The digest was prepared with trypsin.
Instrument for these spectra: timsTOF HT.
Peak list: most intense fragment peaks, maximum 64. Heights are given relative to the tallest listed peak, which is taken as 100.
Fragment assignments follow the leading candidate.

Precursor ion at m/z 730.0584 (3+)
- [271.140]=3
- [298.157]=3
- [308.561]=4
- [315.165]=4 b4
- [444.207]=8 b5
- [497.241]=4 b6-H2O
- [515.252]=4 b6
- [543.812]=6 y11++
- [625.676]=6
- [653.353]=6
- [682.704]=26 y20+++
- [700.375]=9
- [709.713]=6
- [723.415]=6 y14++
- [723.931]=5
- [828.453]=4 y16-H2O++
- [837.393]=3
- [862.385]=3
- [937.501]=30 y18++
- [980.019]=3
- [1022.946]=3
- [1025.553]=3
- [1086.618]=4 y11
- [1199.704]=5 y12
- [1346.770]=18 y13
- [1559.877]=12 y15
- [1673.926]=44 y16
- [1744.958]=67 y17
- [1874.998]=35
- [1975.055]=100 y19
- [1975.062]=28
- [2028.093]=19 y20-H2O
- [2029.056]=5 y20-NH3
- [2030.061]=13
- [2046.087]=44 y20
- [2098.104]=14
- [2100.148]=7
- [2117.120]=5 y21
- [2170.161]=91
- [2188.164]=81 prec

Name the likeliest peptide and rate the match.
AAATEANNVFLSPAKLAEATAK
ID confidence: confident, 99%
Not ruled out: none in contention